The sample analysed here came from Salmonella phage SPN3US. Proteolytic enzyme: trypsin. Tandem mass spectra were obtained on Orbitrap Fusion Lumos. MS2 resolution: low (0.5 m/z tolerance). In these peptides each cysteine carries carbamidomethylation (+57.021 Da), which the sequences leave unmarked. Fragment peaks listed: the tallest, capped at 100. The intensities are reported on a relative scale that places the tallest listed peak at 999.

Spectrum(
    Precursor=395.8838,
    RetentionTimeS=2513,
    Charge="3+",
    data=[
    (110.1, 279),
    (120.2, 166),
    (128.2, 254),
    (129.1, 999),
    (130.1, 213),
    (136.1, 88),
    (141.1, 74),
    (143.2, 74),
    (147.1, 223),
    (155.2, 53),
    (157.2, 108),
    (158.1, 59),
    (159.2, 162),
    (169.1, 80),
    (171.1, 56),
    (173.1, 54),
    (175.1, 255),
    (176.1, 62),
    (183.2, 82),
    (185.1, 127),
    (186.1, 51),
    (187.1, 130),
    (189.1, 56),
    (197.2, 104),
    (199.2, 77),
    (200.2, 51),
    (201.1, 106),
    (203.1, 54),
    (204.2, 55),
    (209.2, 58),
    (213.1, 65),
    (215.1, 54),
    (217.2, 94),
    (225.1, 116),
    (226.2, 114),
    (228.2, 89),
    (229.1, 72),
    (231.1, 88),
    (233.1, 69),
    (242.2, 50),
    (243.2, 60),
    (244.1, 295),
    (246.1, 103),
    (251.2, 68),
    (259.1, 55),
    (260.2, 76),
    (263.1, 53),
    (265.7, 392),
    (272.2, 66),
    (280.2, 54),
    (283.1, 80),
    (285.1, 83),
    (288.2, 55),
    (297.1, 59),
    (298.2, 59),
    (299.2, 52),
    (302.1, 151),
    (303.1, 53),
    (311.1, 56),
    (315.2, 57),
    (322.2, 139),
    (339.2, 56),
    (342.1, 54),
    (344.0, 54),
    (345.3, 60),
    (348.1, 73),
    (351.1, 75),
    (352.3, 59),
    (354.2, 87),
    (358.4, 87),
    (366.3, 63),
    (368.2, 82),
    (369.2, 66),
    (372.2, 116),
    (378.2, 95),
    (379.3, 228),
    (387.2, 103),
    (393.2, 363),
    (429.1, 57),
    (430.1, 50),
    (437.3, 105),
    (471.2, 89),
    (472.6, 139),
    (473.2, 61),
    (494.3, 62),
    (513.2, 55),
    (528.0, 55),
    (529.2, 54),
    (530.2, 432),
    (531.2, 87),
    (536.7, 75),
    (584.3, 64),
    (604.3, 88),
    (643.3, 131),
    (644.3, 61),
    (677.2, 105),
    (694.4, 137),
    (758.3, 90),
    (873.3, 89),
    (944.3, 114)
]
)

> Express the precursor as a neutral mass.
Taking the proton mass 1.00728 off the m/z and then multiplying by 3 gives 1184.630 Da.

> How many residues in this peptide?
Length: 10 residues.

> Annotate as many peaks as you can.
175.1 y1; 246.1 y2; 393.2 y3; 197.2 y3++; 530.2 y4; 265.7 y4++; 643.3 y5; 322.2 y5++; 758.3 y6; 873.3 y7; 437.3 y7++; 944.3 y8; 472.6 y8++; 536.7 y9++; 358.4 y9+++; 242.2 b2; 272.2 b5++; 471.2 b8++; 228.2 y2-H2O; 225.1 b2-NH3; 157.2 b3++ or y1-H2O; 110.1 imm(H); 120.2 imm(F); 531.2 y4 iso1; 644.3 y5 iso1

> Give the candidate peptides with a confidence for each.
- IKADDIHFAR	confident

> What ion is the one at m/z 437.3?
m/z 437.3, ion y7++, the last 7 residues (DDIHFAR), charge 2+.

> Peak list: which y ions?
y1, y2, y3, y4, y5, y6, y7, y8 and y9.